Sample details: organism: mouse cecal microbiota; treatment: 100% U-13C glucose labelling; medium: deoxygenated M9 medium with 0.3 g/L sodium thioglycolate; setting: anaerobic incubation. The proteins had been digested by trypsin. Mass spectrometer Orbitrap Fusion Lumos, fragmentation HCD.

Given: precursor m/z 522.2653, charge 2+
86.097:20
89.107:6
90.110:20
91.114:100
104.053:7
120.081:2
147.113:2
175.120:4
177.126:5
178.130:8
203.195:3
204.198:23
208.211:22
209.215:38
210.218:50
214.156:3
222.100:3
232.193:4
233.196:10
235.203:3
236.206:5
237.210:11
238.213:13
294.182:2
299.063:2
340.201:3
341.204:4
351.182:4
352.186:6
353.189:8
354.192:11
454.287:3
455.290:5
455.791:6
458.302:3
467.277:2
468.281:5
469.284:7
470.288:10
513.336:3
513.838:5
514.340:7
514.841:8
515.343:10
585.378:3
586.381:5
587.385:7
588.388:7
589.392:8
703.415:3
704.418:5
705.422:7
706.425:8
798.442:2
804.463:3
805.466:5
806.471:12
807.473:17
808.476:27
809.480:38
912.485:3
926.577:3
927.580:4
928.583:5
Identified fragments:
m/z 147.113: y1 +K
m/z 294.182: y2 +F
m/z 798.442: y6
m/z 912.485: y7 +N
m/z 86.097: immonium L/I
m/z 104.053: immonium M
m/z 120.081: immonium F
Assignment: MNDYILFK
Chance of being right: 0.75
Lower-ranked matches: MNDYIIFK (confidence 0.10)
These differ only by I and L, which have the same mass.
Measured neutral mass: 1042.516 Da